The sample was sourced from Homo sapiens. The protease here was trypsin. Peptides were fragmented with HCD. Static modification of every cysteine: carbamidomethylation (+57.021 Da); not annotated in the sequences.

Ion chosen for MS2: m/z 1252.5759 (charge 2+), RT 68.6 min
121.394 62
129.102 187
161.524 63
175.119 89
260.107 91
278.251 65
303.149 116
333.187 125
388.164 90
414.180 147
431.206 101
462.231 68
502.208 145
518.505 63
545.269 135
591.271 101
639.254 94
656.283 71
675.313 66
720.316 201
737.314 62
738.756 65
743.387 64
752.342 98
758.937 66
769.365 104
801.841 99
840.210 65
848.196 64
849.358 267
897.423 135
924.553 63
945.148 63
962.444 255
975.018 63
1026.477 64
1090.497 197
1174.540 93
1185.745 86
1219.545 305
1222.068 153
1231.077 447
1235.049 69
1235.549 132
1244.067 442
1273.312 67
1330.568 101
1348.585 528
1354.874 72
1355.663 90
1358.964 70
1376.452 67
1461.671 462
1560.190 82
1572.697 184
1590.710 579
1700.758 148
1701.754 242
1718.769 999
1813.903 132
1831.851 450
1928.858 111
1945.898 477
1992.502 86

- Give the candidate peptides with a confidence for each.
  - (+43.01)-KMQQNIQELEEQLEEEESAR (very strong, 99%)

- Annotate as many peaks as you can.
  175.119 → y1
260.107 → internal MQ
303.149 → b2
333.187 → y3
388.164 → internal MQQ
414.180 → b3-17
431.206 → b3
462.231 → y4
502.208 → internal MQQN
591.271 → y5
656.283 → b5-17
720.316 → y6
769.365 → b6-17
849.358 → y7
897.423 → b7-17
962.444 → y8
1090.497 → y9
1219.545 → y10
1244.067 → parent-17^2+
1330.568 → y11-18
1348.585 → y11
1461.671 → y12
1572.697 → y13-18
1590.710 → y13
1700.758 → y14-18
1701.754 → y14-17
1718.769 → y14
1831.851 → y15
1928.858 → y16-17
1945.898 → y16

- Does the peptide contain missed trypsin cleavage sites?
  Yes; the enzyme missed 1, after K1.

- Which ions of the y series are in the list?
  y1, y3, y4, y5, y6, y7, y8, y9, y10, y11, y12, y13, y14, y15 and y16.